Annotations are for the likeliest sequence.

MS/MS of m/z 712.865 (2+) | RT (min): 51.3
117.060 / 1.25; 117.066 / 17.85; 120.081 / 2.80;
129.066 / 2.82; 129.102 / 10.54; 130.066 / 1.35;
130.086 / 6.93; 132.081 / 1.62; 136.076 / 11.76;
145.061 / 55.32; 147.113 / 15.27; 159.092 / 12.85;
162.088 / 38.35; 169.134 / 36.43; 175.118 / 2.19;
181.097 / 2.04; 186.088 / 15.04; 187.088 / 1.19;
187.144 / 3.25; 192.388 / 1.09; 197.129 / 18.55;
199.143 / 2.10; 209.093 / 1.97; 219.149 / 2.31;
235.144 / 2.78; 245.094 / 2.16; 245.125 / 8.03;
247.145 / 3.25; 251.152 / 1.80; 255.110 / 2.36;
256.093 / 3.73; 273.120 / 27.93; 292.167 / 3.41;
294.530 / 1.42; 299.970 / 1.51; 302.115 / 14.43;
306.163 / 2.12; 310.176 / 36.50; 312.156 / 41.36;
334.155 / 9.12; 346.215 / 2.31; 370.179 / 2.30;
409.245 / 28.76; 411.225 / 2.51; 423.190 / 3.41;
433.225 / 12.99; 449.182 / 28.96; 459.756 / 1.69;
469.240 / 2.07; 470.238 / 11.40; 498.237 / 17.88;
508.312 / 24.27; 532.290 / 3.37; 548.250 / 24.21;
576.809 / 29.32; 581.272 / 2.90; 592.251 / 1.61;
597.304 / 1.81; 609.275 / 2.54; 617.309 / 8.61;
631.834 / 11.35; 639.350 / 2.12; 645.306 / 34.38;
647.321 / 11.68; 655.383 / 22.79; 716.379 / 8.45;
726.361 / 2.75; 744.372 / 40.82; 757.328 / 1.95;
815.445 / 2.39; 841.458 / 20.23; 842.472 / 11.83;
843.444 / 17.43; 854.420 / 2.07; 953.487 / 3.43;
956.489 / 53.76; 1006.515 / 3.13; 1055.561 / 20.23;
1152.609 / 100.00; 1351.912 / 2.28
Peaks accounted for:
m/z 1152.609: y9
m/z 145.061: b2
m/z 956.489: y7
m/z 312.156: internal PVD
m/z 744.372: internal PVDWFV
m/z 310.176: y2
m/z 169.134: internal PV-CO
m/z 645.306: internal PVDWF
m/z 576.809: y9++
m/z 449.182: internal DWF
m/z 409.245: y3
m/z 273.120: b3
m/z 508.312: y4
m/z 548.250: internal VDWF
m/z 655.383: y5
m/z 841.458: y6
m/z 1055.561: y8
m/z 197.129: internal PV
m/z 498.237: internal PVDW
m/z 117.066: a2
m/z 147.113: y1
m/z 186.088: internal GQ
m/z 302.115: internal DW
m/z 433.225: internal WFV
m/z 159.092: immonium W
m/z 136.076: immonium Y
m/z 470.238: y7-NH3++
m/z 631.834: y10-H2O++
m/z 129.102: y1-H2O
m/z 334.155: internal WF
m/z 245.125: a3
m/z 130.086: y1-NH3
m/z 256.093: b3-NH3
m/z 292.167: y2-H2O
m/z 532.290: internal WFVV
m/z 247.145: internal FV
m/z 120.081: immonium F
m/z 255.110: b3-H2O
m/z 219.149: internal FV-CO
m/z 346.215: internal FVV
m/z 306.163: internal WF-CO
m/z 199.143: internal VV
m/z 469.240: b5
Shortlist:
* SGQPVDWFVVYK [99%]
Modifications: none; Formula: C69H97N15O18; Intensity explained: 84%; Residues whose order the peaks leave open: S1-G2

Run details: Organism: Homo sapiens. The fragmentation method was HCD.